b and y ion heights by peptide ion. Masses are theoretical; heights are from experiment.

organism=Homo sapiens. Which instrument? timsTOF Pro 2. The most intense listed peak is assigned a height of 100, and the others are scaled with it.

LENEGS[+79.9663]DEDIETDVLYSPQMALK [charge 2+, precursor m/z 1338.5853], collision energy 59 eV
147.113,84 [y1]
260.197,100 [y2]
357.177,66 [b3]
462.274,77 [y4]
590.333,84 [y5]
687.386,100 [y6]
774.418,72 [y7]
937.481,77 [y8]
954.309,41 [b8]
1050.565,62 [y9]
1149.634,16 [y10]
1365.708,75 [y12]
1607.835,16 [y14]
1722.862,16 [y15]

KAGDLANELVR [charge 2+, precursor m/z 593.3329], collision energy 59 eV
175.119,96 [y1]
200.139,100 [b2]
257.161,39 [b3]
274.187,79 [y2]
387.271,73 [y3]
630.357,51 [y5]
929.505,39 [y8]

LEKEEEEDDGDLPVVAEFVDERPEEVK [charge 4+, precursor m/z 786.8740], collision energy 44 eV
147.113,100 [y1]
243.134,33 [b2]
301.163,15 [y5^2]
500.271,58 [b4]
601.319,20 [y5]
629.314,32 [b5]
758.357,24 [b6]
886.463,56 [y7]
1001.490,23 [y8]
1002.426,21 [b8]
1100.558,27 [y9]
1247.627,12 [y10]
1546.775,11 [y13]

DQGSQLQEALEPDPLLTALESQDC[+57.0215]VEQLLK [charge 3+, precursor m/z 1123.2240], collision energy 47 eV
147.113,100 [y1]
301.114,33 [b3]
373.281,54 [y3]
388.146,49 [b4]
501.340,59 [y4]
516.205,61 [b5]
629.289,27 [b6]
630.382,35 [y5]
729.451,22 [y6]
757.348,35 [b7]
886.390,29 [b8]
889.481,25 [y7]
957.427,71 [b9]
1004.508,46 [y8]
1070.511,14 [b10]
1132.567,44 [y9]
1149.580,8 [y20^2]
1199.554,55 [b11]
1219.599,18 [y10]
1348.641,17 [y11]
1411.634,35 [b13]
1461.725,7 [y12]
1532.762,35 [y13]
1633.810,32 [y14]
1746.894,27 [y15]

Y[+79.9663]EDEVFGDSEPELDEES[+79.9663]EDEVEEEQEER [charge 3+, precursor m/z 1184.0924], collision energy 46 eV
175.119,100 [y1]
304.162,39 [y2]
410.178,14 [y6^2]
433.204,30 [y3]
474.699,14 [y7^2]
561.263,52 [y4]
690.305,33 [y5]
716.217,6 [b5]
819.348,23 [y6]
948.391,48 [y7]
1037.386,31 [y16^2]
1047.459,53 [y8]
1101.908,13 [y17^2]
1150.434,6 [y18^2]
1176.501,13 [y9]
1251.409,9 [b10]
1291.528,26 [y10]
1348.462,8 [b11]
1420.571,15 [y11]
1477.504,3 [b12]
1587.569,10 [y12]
1589.599,6 [y26^2]
1590.588,5 [b13]
1705.615,2 [b14]
1845.655,3 [y14]
1960.682,7 [y15]
1963.700,11 [b16]

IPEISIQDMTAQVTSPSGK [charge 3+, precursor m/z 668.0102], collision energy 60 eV
204.134,56 [y2]
211.144,39 [b2]
291.166,80 [y3]
340.187,86 [b3]
388.219,100 [y4]
453.271,21 [b4]
475.251,74 [y5]
540.303,97 [b5]
576.299,65 [y6]
653.387,20 [b6]
675.322,17 [y13^2]
675.367,34 [y7]
775.380,6 [y15^2]
781.445,29 [b7]
803.426,43 [y8]
874.463,33 [y9]
896.443,19 [y17^2]
896.472,81 [b8]
975.511,26 [y10]
1027.513,13 [b9]
1128.561,12 [b10]
1199.598,10 [b11]
1221.578,19 [y12]
1327.656,6 [b12]
1349.637,6 [y13]

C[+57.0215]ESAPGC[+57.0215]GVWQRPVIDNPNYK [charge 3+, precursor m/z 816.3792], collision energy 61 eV
290.081,73 [b2]
310.176,19 [y2]
377.113,77 [b3]
424.219,9 [y3]
448.150,5 [b4]
521.272,34 [y4]
530.277,1 [y9^2]
602.224,4 [b6]
608.328,16 [y10^2]
635.315,24 [y5]
672.357,3 [y11^2]
750.342,10 [y6]
762.255,3 [b7]
765.397,12 [y12^2]
814.931,4 [y13^2]
819.276,3 [b8]
843.442,9 [y14^2]
863.426,5 [y7]
918.344,3 [b9]
923.457,9 [y15^2]
951.968,15 [y16^2]
963.933,6 [b17^2]
1000.494,100 [y17^2]
1012.459,5 [b18^2]
1036.013,11 [y18^2]
1059.547,13 [y9]
1069.481,3 [b19^2]
1079.529,8 [y19^2]
1104.424,3 [b10]
1144.050,5 [y20^2]
1215.648,3 [y10]
1232.482,2 [b11]
1343.707,3 [y11]
1388.583,3 [b12]
1529.786,3 [y12]
1628.854,1 [y13]
1685.876,1 [y14]
1812.816,3 [b16]
1902.928,2 [y16]
1999.981,3 [y17]

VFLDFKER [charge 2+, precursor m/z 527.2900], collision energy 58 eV
175.119,40 [y1]
247.144,9 [b2]
304.162,9 [y2]
579.325,49 [y4]
694.352,60 [y5]
807.436,100 [y6]